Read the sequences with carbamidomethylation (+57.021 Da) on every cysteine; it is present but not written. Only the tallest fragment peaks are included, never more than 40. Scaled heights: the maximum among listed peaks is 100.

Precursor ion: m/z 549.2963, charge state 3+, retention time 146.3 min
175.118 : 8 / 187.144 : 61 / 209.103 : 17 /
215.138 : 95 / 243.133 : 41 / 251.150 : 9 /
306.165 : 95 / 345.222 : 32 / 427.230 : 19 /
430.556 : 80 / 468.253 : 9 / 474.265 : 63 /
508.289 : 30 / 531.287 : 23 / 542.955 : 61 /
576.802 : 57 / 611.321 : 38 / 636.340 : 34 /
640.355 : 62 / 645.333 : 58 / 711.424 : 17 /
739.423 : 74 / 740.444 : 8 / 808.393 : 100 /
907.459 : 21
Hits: {"RPLSWVVGDQGIYR": "good"}
Mods: none | Molecular formula: C75H116N22O20 | Precursor error: -4.0 ppm | Bond coverage: 6 of 13 | Species: Pseudomonas putida | Observed mass: 1644.867 Da | Order not shown by the fragments: R1-W5, G8-D9, G11-Y13
Labelled peaks: 175.118 = y1; 508.289 = y4; 636.340 = y5; 640.355 = b5; 711.424 = a6; 739.423 = b6; 808.393 = y7; 907.459 = y8

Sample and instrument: The analysed material came from Pseudomonas putida KT2440. The sample: strain: PaW85 (KT2440 isogenic); material: whole cells; genotype: rluA deletion; medium: M9 glucose + casamino acids; time: mid-log phase. The proteins were cleaved with trypsin. The mass spectrometer was LTQ Orbitrap XL.